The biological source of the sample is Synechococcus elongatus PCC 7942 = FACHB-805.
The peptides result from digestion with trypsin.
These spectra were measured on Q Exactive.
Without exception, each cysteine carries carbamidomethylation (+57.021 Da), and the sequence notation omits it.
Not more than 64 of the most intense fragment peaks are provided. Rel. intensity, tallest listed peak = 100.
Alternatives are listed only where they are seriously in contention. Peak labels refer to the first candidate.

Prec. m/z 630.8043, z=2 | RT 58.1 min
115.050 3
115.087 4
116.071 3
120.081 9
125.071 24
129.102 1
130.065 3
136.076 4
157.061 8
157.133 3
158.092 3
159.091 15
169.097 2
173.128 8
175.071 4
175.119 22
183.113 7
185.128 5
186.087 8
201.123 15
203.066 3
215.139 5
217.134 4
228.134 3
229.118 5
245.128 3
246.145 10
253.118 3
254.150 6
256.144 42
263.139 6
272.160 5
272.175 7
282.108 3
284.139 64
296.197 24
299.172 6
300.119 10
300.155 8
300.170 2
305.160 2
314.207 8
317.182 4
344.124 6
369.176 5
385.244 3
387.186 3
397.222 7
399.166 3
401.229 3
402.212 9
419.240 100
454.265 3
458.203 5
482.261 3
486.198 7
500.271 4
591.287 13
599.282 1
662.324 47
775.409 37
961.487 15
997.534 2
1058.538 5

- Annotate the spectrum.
  y1 +R	175.119
y3 +PF	419.240
y5 +GD	591.287
y6 +A	662.324
y7 +I	775.409
y8 +W	961.487
y9 +P	1058.538
b2 +SD	203.066
b3 +P	300.119
b4 +W	486.198
b5 +I	599.282
y1-NH3	158.092
y2-NH3	305.160
y3-H2O	401.229
y3-NH3	402.212
b3-H2O	282.108
a2	175.071
a4	458.203
int. IA-CO	157.133
int. IA	185.128
int. PF-CO	217.134
int. PF	245.128
int. PW-CO	256.144
int. WI-CO	272.175
int. PW	284.139
int. WI	300.170
int. PWI	397.222
int. DPW	399.166
imm. F	120.081
imm. W	159.091

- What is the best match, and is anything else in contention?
  SDPWIAGDPFR
Assignment confidence: 99%